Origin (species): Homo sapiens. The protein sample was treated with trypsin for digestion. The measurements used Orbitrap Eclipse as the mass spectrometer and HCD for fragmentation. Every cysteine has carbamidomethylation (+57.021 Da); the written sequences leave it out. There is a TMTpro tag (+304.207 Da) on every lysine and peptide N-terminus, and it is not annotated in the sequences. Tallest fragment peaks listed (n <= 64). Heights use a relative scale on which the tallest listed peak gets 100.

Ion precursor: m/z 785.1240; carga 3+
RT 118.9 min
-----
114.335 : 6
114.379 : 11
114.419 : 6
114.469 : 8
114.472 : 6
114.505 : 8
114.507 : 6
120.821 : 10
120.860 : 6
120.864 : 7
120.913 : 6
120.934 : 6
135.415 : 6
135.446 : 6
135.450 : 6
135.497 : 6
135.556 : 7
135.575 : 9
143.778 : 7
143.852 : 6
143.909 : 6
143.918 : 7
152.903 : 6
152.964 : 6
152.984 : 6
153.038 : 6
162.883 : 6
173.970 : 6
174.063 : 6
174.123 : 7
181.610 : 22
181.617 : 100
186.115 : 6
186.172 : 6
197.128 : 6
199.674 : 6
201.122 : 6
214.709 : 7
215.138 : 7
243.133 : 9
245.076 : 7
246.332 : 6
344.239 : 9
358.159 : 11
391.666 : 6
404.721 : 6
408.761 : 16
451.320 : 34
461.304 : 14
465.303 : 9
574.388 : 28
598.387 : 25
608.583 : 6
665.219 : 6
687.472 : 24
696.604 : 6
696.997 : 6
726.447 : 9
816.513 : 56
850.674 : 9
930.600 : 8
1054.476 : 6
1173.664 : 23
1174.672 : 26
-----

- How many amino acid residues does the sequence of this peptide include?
  Number of residues: 15.

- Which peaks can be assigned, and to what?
  y1 +K at 451.32; y2 +F at 598.39; y3 +Q at 726.45; b2 +GV at 461.30; b3 +L at 574.39; b4 +L at 687.47; b5 +E at 816.51; b8 +IED at 1173.66; internal-IED at 358.16; b8 M+1 at 1174.67

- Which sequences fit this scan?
  GVLLEIEDLQVNQFK
Chance of being right: 99%

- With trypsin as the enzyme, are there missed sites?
  Count: 0.